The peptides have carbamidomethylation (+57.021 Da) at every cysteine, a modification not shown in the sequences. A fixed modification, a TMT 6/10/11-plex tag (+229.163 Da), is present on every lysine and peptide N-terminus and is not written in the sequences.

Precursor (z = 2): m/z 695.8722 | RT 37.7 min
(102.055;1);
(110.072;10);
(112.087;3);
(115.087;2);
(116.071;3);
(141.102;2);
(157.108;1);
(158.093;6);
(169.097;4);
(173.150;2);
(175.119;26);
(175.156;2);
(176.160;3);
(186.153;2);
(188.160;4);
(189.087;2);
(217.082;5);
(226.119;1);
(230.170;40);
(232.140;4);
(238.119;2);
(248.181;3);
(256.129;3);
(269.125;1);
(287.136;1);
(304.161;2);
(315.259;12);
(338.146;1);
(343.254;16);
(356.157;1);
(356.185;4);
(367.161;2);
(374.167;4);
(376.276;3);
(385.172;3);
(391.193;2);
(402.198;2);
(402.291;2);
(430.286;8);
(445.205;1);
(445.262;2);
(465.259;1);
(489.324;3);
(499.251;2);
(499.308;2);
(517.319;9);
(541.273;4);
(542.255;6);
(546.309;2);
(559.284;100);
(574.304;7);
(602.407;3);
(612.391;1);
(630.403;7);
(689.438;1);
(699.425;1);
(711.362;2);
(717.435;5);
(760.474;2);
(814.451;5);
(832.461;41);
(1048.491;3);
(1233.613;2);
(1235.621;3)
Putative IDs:
1) LSSLSDPASER, 0.99
Modifications: only the fixed ones; Chemical formula: C55[13C]4H100N15[15N]O22; Theoretical neutral mass: 1389.7303 Da; Error: -0.3 ppm; Cleavages seen: 9 of 10; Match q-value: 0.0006; Stretches of unproven order: P7-A8
Peak annotations:
y_5: 559.284
b_6: 832.461
cleaved tag: 230.170
y_1: 175.119
b_1: 343.254
a_1: 315.259
b_3: 517.319
b_2: 430.286
b_4: 630.403
y_5-NH3: 542.255
y_1-NH3: 158.093
b_5: 717.435
internal SE: 217.082
b_6-H2O: 814.451
y_5-H2O: 541.273
internal PA: 169.097
y_3-NH3: 374.167
internal PAS: 256.129
internal PASE: 385.172
a_4: 602.407
immonium R-NH3: 112.087
a_3: 489.324
y_10: 1048.491
y_2: 304.161
b_3-H2O: 499.308
internal PA-CO: 141.102
a_2: 402.291
internal PAS-H2O: 238.119
internal SE-CO: 189.087
y_3: 391.193
immonium E: 102.055
b_4-H2O: 612.391
b_5-H2O: 699.425
a_5: 689.438
y_4-NH3: 445.205
y_1-H2O: 157.108
y_2-NH3: 287.136

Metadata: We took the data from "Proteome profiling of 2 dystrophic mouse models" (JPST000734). Taxonomy: Mus musculus. Sample conditions: strain: C57BL/6 background; material: tibialis anterior muscle; health: mixed: healthy and Duchenne muscular dystrophy models; time: 16 weeks of age; multiplexed genotypes: wild type, mdx, mdx52 (3 mice each); fraction: IEF fraction 37. The proteins had been digested by trypsin. MS instrument: Q Exactive | fragmentation: HCD.